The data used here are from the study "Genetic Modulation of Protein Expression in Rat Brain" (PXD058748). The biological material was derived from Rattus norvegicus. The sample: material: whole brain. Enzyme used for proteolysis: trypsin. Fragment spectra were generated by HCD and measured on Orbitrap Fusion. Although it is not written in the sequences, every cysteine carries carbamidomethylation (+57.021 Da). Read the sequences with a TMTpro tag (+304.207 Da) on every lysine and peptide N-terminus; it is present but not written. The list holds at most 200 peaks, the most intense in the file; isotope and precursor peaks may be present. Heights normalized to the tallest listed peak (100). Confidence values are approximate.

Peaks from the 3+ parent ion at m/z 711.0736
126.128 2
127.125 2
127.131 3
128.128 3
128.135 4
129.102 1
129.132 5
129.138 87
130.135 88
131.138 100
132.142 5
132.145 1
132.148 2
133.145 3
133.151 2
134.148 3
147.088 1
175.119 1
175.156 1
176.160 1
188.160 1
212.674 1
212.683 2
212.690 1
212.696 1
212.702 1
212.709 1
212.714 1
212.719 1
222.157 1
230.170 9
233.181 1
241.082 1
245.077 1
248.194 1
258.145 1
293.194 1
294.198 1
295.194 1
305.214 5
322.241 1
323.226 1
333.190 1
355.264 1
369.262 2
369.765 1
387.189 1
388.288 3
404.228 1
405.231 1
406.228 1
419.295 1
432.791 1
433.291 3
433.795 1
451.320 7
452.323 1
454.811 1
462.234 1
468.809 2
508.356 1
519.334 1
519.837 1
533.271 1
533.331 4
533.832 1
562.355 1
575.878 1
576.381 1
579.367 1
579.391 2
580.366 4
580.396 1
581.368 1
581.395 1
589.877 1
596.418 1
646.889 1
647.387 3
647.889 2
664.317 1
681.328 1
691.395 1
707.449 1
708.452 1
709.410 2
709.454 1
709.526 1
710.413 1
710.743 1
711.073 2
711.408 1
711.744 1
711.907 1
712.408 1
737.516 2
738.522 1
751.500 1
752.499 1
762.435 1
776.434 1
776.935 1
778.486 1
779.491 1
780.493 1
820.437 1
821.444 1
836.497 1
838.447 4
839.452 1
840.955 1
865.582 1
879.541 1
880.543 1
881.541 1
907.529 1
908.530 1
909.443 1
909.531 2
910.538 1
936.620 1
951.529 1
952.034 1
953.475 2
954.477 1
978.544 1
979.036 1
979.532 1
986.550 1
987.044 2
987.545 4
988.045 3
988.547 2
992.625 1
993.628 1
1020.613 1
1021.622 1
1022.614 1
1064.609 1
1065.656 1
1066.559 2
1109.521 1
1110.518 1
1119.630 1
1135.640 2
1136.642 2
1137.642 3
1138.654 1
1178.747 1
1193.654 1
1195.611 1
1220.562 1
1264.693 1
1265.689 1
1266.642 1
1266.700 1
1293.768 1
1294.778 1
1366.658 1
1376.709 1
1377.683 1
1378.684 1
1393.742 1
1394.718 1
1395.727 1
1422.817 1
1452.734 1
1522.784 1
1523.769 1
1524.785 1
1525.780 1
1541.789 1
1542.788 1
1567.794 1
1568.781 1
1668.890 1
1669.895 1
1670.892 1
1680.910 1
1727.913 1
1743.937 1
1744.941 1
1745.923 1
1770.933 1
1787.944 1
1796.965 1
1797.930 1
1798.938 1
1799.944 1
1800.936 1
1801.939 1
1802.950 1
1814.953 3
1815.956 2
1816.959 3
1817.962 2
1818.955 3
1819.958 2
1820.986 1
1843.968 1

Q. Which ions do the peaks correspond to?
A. y1 at 451.320, y2 at 580.366, y3 at 709.410, y4 at 838.447, y5 at 953.475, y6 at 1066.559, y7 at 1195.611, y8 at 1266.642, y9 at 1394.718, b1 at 737.516, b1²⁺ at 369.262, b2 at 865.582, b2²⁺ at 433.291, b3 at 936.620, b3²⁺ at 468.809, b4 at 1065.656, b4²⁺ at 533.331, b5 at 1178.747, b5²⁺ at 589.877, b6 at 1293.768, b6²⁺ at 647.387, b7 at 1422.817, b8²⁺ at 776.434, b9 at 1680.910, b9²⁺ at 840.955, y2-H2O at 562.355, y3-H2O at 691.395, y4-H2O at 820.437, y9-H2O at 1376.709, y9-NH3 at 1377.683, p³⁺ at 711.073, whole tag at 305.214, reporter at 126.128, reporter at 127.125, reporter at 127.131, reporter at 128.128, reporter at 128.135, reporter at 129.132, reporter at 129.138, reporter at 130.135, reporter at 131.138, reporter at 132.142, reporter at 132.145, reporter at 132.148, reporter at 133.145, reporter at 133.151, reporter at 134.148, b1²⁺ iso1 at 369.765, b2²⁺ iso1 at 433.795, y1 iso1 at 452.323, b4²⁺ iso1 at 533.832, y2 iso1 at 581.368, b6²⁺ iso1 at 647.889, y3 iso1 at 710.413, p³⁺ iso1 at 711.408, p³⁺ iso2 at 711.744, b1 iso1 at 738.522, b8²⁺ iso1 at 776.935, y4-H2O iso1 at 821.444, y4 iso1 at 839.452, y5 iso1 at 954.477, b6 iso1 at 1294.778, y9-NH3 iso1 at 1378.684, y9 iso1 at 1395.727

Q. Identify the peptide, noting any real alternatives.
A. KQAELDEEEK [0.99]